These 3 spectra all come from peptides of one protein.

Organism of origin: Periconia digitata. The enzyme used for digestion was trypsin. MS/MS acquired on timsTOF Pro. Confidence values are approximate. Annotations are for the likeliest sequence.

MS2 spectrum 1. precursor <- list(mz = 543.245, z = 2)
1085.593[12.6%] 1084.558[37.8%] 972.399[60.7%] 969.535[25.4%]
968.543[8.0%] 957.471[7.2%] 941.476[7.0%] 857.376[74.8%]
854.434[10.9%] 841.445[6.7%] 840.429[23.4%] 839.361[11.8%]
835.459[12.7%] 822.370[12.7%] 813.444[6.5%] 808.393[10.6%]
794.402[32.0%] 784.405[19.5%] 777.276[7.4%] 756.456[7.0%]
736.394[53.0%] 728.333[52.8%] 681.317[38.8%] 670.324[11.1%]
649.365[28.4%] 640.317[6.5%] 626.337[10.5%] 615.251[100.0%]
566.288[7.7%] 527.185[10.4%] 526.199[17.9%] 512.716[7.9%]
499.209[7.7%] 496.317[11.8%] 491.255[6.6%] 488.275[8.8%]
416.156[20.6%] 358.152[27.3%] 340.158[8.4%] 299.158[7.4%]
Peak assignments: 416.156 [y3], 526.199 [y4-18], 527.185 [y4-17], 615.251 [y5], 728.333 [y6], 839.361 [y7-18], 857.376 [y7], 972.399 [y8]
Assignment: LDELAQMEH (prob. 99%)

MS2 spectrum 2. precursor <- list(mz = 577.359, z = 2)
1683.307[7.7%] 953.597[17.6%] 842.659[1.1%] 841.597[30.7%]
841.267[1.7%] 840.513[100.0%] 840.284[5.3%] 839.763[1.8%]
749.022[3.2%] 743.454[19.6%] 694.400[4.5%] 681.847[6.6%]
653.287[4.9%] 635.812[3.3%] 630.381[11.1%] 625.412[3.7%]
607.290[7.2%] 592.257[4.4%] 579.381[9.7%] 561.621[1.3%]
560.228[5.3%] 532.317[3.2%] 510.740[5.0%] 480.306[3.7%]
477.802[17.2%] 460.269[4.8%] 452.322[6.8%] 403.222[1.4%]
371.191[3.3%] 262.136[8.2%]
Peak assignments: 262.136 [y2], 460.269 [y4], 579.381 [internal-PIVAVV], 630.381 [y6], 743.454 [y7], 840.513 [y8], 953.597 [y9]
Assignment: VTLPIVAVVDK (prob. 99%)

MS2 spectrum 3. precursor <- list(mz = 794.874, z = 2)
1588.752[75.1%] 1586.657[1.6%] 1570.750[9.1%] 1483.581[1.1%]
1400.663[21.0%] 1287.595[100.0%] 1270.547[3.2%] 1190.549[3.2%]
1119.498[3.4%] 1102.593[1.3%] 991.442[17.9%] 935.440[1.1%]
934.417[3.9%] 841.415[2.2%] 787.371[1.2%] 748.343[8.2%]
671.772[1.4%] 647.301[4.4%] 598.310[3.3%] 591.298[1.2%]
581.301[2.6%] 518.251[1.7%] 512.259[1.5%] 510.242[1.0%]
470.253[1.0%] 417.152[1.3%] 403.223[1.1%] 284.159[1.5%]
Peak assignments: 284.159 [b3-18], 403.223 [y3], 470.253 [b5], 518.251 [y4], 581.301 [b6-17], 598.310 [b6], 647.301 [y5], 748.343 [y6], 841.415 [b8], 934.417 [y7], 991.442 [y8], 1119.498 [y9], 1190.549 [y10], 1270.547 [y11-17], 1287.595 [y11], 1400.663 [y12], 1588.752 [precursor]
Assignment: TSLPAQGWTEDEVR (prob. 99%)

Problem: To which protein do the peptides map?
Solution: sphinganine-1-phosphate aldolase (PDIGIT_LOCUS12301, A0A9W4XP37).

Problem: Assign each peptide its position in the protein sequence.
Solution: TSLPAQGWTEDEVR (115-128), LDELAQMEH (131-139), VTLPIVAVVDK (494-504).

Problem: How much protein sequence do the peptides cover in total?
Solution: They cover 34 of 568 residues (6%).